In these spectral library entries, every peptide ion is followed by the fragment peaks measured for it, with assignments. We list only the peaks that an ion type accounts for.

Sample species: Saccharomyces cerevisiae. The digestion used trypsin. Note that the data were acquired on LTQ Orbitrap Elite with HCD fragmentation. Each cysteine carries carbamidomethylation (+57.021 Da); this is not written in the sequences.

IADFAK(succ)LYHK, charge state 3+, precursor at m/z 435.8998
120.081 15 imm. F
147.113 8 y1
157.134 18 a2
159.077 5 int(AD-CO)
185.129 16 b2
187.072 5 int(AD)
235.107 21 int(DF-CO)
263.103 10 int(DF)
284.172 13 y2
334.140 14 int(ADF)
394.720 4 y5(2+)
430.239 13 b7(2+)
447.234 16 y3
503.772 37 y7(2+)
552.283 4 y8-H2O(2+)
560.319 26 y4
561.284 58 y8(2+)
587.804 8 y9-H2O(2+)
596.803 100 y9(2+)
788.431 25 y5
859.469 38 b7
1006.536 14 y7
1121.575 4 y8
Match probability: 99%